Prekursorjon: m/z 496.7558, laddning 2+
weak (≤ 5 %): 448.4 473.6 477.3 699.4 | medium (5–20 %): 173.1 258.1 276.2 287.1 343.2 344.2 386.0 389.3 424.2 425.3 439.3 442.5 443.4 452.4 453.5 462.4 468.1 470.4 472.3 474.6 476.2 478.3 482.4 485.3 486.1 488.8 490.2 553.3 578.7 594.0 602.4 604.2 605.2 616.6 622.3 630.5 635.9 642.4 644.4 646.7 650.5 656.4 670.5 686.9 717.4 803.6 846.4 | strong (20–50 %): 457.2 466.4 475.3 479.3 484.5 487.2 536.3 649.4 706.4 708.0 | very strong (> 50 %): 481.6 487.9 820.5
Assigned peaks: 173.1 (b1); 258.1 (y2-H2O); 276.2 (y2); 287.1 (b2); 389.3 (y3); 457.2 (b4); 487.9 (precursor-H2O++); 536.3 (y4); 604.2 (b5); 649.4 (y5); 650.5 (y5 isotope); 699.4 (b6-H2O); 706.4 (y6); 717.4 (b6); 820.5 (y7); 846.4 (b7)
Ranked matches:
1. (+43.01)-ENGLFIEK (confidence 90%)
PTMs: carbamylation on the N-terminus
Calculated mass: 991.4975 Da
Intensity explained: 38%
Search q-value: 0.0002
Protein match: Gamma-glutamyl phosphate reductase (proA, P39821)
Residues: 102-109
Organism: Bacillus subtilis
Measured neutral mass: 991.497 Da

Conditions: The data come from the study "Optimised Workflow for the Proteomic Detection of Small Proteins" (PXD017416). Species: Bacillus subtilis subsp. subtilis str. 168. Sample conditions: strain: 168 trp+; material: cells; extract: Lys-C digest; method: LTQ Orbitrap Elite, CID. Note that fragmentation was by CID. Fragments were measured at unit resolution, so match them within 0.5 m/z.